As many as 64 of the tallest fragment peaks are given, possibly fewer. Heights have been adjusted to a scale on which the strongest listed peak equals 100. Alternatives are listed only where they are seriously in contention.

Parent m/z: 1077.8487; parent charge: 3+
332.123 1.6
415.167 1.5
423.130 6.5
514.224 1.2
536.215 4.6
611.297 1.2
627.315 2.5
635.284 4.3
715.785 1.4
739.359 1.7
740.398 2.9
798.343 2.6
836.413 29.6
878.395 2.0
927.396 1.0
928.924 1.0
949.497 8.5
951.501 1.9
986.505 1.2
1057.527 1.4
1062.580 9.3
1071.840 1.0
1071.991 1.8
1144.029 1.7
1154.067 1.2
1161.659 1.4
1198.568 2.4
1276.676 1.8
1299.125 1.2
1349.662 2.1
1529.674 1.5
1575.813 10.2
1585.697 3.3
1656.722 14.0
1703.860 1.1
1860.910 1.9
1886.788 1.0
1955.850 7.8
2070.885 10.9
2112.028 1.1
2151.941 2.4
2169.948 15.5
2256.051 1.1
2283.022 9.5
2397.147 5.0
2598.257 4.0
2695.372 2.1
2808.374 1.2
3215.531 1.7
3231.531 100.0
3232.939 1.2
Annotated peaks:
611.297: y5
739.359: y7
836.413: y8
949.497: y9
1062.580: y10
1161.659: y11
1276.676: y12
1575.813: y15
1703.860: y17
2112.028: y21
1299.125: y25^2
423.130: b3
536.215: b4
635.284: b5
798.343: b6
1585.697: b14
1656.722: b15
1955.850: b18
2070.885: b19
2169.948: b20
2283.022: b21
1198.568: b22^2
2151.941: b20-H2O
1071.840: precursor-H2O^3
3231.531: precursor
627.315: int(PMADVI)
Call: DC[Carbamidomethyl]FIVYQGHHGDVGAPMADVILPGAAYTEK
Confidence in the match: firm
Matched intensity: 85%
Backbone bonds with an ion: 15 of 29
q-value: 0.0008
Protein match: NADH-ubiquinone oxidoreductase 75 kDa subunit, mitochondrial (Ndufs1, Q91VD9)
Residues: 563-592
Organism: Mus musculus

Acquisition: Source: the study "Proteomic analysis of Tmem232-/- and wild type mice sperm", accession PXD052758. Sample species: Mus musculus. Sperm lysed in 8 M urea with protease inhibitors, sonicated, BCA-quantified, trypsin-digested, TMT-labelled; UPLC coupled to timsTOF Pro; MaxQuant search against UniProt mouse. Experimental condition: material: sperm from caudal epididymis; time: 8 weeks old; multiplexed genotypes: Tmem232 knockout and wild type. Digested with trypsin. Mass spectrometer used: timsTOF Pro. Fragments with a clear isotope pattern were recalculated as singly charged ions.